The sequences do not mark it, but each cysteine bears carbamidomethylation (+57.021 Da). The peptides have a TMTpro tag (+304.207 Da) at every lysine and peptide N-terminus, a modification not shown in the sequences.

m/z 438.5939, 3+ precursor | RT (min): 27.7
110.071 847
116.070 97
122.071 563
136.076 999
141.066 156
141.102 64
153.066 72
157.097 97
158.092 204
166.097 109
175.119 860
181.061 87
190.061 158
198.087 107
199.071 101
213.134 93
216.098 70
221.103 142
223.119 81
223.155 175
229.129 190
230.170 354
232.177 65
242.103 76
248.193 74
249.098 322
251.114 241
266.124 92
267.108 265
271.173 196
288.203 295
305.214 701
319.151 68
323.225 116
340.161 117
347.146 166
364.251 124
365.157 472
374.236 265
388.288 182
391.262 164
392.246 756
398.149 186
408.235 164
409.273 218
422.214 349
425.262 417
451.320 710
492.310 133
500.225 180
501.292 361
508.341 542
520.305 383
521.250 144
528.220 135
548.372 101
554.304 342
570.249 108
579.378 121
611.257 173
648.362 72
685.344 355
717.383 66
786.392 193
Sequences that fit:
#1 SQQSAGK | 98%
Mods: only the fixed ones
Formula: C43[13C]14H98N12[15N]4O18
Intensity explained: 23%
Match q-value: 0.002
Protein: H/ACA ribonucleoprotein complex subunit DKC1 (Dkc1, Q9ESX5)
Residues: 145-151
Species: Mus musculus
Neutral mass: 1312.760 Da
Fragment matches:
intact tag	305.214
a1	364.251
b1	392.246
y1	451.320
a2	492.310
y2	508.341
b2	520.305
y3	579.378
b3	648.362
b4-H2O	717.383

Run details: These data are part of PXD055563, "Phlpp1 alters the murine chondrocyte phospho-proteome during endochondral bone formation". The biological source of the sample is Mus musculus. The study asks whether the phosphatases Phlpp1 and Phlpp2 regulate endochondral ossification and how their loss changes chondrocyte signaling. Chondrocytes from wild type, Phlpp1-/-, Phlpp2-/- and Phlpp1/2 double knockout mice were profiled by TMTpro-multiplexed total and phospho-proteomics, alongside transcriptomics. The sample: material: chondrocytes; extract: total protein (unenriched); fraction: 05. The protease here was trypsin. Spectra were acquired on Orbitrap Fusion Lumos.